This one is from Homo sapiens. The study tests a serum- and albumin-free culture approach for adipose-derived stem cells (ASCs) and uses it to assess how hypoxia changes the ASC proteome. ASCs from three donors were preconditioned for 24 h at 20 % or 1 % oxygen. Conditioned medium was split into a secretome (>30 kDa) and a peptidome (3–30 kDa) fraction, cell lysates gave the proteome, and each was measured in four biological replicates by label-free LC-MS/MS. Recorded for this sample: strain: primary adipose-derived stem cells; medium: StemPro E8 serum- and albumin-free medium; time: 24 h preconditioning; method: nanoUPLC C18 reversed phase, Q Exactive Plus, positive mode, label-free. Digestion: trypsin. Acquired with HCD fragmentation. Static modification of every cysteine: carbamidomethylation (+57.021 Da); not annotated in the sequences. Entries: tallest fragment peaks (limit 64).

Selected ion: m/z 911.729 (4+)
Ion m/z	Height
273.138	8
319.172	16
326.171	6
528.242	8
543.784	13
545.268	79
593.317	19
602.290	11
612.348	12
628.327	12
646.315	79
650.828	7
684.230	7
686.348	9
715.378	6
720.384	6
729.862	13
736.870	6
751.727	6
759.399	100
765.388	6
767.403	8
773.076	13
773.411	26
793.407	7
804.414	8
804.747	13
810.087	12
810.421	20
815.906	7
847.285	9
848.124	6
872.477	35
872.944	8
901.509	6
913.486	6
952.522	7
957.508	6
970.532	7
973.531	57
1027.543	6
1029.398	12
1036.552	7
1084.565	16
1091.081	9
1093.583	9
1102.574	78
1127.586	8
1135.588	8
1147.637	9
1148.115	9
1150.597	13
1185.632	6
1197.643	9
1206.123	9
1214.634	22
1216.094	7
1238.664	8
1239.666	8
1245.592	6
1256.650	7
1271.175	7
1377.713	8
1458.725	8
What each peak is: [(319.172, "y3 +GSR"), (545.268, "y5 +PE"), (273.138, "y5++"), (646.315, "y6 +T"), (759.399, "y7 +L"), (872.477, "y8 +L"), (973.531, "y9 +T"), (1102.574, "y10 +E"), (612.348, "b6"), (952.522, "b9 +PKD"), (1458.725, "b13"), (729.862, "b13++"), (765.388, "b14++ +A"), (815.906, "b15++ +T"), (1036.552, "b19++"), (1093.583, "b20++ +N"), (1150.597, "b21++ +N"), (767.403, "b21+++"), (1214.634, "b22++ +Q"), (810.087, "b22+++"), (1271.175, "b23++ +I"), (528.242, "y5-NH3"), (1084.565, "y10-H2O"), (1197.643, "y11-H2O"), (720.384, "y13-H2O++"), (1027.543, "b19-H2O++"), (1206.123, "b22-NH3++"), (1377.713, "b25-NH3++"), (810.421, "b22+++ iso1")]
Peptide candidates:
- SAPSLRPKDYEVDATLKSLNNQIETLLTPEGSR at M+1 (strong, 90%)
Modifications: none; Formula: C157H260N44O55; Monoisotopic mass: 3641.8901 Da; Backbone bonds with an ion: 16 of 32; Protein match: Collagen alpha-2(I) chain (COL1A2, P08123); Position in protein: 1124-1156; Protein's organism: Homo sapiens; Stretches of unproven order: S1-R6, P7-D9, Y10-D13, L16-L19, P29-E30, G31-R33